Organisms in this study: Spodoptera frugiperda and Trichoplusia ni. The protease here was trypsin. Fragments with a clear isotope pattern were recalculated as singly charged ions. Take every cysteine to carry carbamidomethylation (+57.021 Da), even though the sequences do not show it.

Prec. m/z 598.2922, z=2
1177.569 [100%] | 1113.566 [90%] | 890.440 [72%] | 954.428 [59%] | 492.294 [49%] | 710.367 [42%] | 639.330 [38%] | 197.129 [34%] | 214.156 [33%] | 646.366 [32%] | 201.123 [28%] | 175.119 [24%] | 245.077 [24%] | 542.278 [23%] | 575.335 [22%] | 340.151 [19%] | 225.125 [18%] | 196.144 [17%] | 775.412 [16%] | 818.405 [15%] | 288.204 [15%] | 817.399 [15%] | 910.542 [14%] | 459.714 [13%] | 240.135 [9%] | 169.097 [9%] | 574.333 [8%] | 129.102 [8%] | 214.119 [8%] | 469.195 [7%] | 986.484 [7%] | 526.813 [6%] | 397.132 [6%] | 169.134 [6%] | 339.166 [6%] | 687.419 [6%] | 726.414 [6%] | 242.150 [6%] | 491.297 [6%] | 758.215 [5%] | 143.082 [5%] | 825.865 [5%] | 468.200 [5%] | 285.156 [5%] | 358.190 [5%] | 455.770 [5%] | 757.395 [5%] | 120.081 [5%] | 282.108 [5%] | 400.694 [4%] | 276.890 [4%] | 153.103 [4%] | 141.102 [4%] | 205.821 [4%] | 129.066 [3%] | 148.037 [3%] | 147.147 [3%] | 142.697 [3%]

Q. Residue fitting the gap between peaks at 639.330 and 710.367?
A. Between the peaks lies a gap of 71.037, matching alanine (A), for which the residue mass is 71.037.

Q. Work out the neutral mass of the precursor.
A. Evaluating 2 × (m/z − 1.00728) gives 1194.570 Da.

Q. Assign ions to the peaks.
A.
175.119  y1
288.204  y2
492.294  y4
639.330  y5
710.367  y6
954.428  y8
242.150  b2
575.335  y5-CH4SO
646.366  y6-CH4SO
775.412  y7-CH4SO
890.440  y8-CH4SO
225.125  b2-NH3
339.166  b3-H2O
340.151  b3-NH3
469.195  b4-NH3
214.156  a2
120.081  Imm-F

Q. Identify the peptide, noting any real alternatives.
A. QLDEAM[+15.9949]GFLR, 0.99

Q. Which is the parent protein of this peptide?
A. Protein daughterless isoform X1 (LOC113504282, A0A7E5WNP4, Trichoplusia ni), residues 366 to 375.

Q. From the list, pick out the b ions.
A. b2.